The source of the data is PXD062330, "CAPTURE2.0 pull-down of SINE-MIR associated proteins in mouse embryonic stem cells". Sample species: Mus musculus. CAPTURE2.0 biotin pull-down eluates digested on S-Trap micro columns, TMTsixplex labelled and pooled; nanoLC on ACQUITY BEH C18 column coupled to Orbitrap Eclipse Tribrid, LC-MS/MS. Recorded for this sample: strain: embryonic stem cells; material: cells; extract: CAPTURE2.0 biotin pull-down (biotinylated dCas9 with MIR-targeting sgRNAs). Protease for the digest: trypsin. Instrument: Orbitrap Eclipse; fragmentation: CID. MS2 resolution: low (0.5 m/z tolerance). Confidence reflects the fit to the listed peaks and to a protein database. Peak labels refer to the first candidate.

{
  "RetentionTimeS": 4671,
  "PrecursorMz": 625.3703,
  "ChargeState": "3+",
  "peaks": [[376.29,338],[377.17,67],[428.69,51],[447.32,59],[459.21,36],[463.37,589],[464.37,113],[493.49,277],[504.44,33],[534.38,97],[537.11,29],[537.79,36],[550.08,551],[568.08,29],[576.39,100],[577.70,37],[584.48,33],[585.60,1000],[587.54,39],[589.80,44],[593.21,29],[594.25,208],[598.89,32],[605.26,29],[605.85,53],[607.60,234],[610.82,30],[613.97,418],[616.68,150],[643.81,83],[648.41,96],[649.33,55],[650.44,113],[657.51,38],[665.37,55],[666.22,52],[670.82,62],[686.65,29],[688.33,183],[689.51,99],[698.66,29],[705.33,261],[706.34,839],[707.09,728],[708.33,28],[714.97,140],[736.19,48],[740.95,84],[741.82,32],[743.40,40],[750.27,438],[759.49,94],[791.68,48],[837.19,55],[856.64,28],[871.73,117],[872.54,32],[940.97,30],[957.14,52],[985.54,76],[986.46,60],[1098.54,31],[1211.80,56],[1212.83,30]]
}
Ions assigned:
| m/z | ion |
|---|---|
| 376.29 | y(1) +K(+229.16) |
| 463.37 | y(2) +S |
| 534.38 | y(3) +A |
| 648.41 | y(4) +N |
| 705.33 | y(5) +G |
| 743.40 | b(5) |
| 856.64 | b(6) +L |
| 985.54 | b(7) +E |
| 493.49 | b(7) 2+ |
| 550.08 | b(8) 2+ +L |
| 585.60 | b(9) 2+ +A |
| 613.97 | b(10) 2+ +G |
| 706.34 | b(12) 2+ +NA |
| 750.27 | b(13) 2+ +S |
| 688.33 | y(5)-NH3 |
| 759.49 | y(6)-NH3 |
| 576.39 | b(9)-H2O 2+ |
| 740.95 | b(13)-H2O 2+ |
| 377.17 | y(1) isotope |
| 464.37 | y(2) isotope |
| 689.51 | y(5)-NH3 isotope |
| 986.46 | b(7) isotope |
Shortlist:
  (+229.16)-LTAEVLELAGNASK(+229.16) (confident)
Formula: C77[13C]8H146N18[15N]2O26 | Calculated monoisotopic mass: 1873.0926 Da | Intensity explained: 65% | Backbone bonds with an ion: 9 of 13 | Observed mass: 1873.089 Da